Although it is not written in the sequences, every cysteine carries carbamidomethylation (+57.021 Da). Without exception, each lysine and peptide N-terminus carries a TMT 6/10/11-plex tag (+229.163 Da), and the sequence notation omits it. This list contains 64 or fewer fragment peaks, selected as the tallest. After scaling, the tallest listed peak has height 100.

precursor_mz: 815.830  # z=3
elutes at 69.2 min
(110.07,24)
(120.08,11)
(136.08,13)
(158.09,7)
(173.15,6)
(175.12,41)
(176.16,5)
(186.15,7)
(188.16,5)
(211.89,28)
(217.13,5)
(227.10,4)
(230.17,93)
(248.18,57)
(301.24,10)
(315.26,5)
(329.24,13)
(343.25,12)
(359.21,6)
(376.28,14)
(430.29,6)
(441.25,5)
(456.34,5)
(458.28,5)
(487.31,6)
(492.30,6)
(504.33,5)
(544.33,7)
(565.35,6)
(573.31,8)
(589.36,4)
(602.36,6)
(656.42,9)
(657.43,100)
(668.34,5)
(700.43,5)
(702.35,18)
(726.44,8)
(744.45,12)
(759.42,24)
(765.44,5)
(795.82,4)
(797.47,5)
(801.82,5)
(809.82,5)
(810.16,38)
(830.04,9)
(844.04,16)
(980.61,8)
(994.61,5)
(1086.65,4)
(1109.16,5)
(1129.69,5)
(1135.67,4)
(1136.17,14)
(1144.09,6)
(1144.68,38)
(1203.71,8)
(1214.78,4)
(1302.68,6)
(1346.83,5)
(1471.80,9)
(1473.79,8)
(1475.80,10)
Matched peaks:
imm(F): 120.08
y1-NH3: 158.09
y1: 175.12
tag ion: 230.17
a1: 315.26
b1: 343.25
y4-NH3: 441.25
y4: 458.28
b8(2+): 565.35
y9(2+): 602.36
y7: 759.42
precursor-H2O(3+): 809.82
precursor-NH3(3+): 810.16
b11(2+): 844.04
b14(2+): 994.61
b16(2+): 1086.65
b8: 1129.69
y9: 1203.71
Matches: {"IFRVEIAAISKPGFPSVR": "high"}
Chemical formula: C109[13C]8H191N27[15N]2O27
Cleavages seen: 7 of 17
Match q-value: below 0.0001
Precursor neutral mass: 2444.468 Da

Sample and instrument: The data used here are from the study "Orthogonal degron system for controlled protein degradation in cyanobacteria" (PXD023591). Sampled organism(s): Synechococcus elongatus PCC 7942 = FACHB-805. Conditions of this sample: strain: PCC 7942; method: TMT labelling, nanoLC-MS/MS Q Exactive HF-X, HCD DDA; mixed conditions: uninduced, 2 h induced, 4 h induced degron system (3 replicates each). Digest: trypsin.